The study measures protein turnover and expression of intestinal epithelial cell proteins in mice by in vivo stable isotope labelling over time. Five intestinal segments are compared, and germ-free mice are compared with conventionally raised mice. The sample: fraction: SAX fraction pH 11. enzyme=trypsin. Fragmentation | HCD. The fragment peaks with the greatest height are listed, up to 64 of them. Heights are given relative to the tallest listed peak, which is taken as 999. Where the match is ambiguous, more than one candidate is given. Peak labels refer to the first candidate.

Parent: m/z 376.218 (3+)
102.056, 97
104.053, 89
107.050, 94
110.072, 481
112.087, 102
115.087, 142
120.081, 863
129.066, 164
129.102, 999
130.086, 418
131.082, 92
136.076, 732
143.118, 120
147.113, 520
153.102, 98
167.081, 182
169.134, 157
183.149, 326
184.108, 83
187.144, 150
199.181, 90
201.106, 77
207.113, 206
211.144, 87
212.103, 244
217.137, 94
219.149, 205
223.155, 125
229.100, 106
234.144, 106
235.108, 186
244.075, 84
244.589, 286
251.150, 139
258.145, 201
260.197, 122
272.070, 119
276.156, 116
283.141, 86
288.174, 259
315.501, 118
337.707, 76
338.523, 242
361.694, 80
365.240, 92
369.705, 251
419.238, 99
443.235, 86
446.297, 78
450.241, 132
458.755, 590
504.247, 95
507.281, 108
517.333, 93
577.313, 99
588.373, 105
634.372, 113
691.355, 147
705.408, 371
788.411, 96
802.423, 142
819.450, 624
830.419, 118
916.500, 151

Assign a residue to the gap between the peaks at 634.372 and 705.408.
The residue mass of alanine (A) is 71.037, which matches the gap of 71.036.

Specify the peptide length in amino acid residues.
The peptide is 10 residues long.

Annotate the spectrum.
129.102 is y1-H2O | 819.450 is y7 | 458.755 is y8^2 | 147.113 is y1 | 130.086 is y1-NH3 | 705.408 is y6 | 183.149 is a2 | 338.523 is y9^3 | 916.500 is y8 | 802.423 is y7-NH3 | 450.241 is y8-NH3^2 | 634.372 is y5 | 507.281 is y9^2 | 234.144 is y2 | 112.087 is R-NH3 immonium | 104.053 is M immonium | 211.144 is b2 | 283.141 is PNA internal

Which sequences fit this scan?
LPPNAMRISK
Assignment confidence: 0.99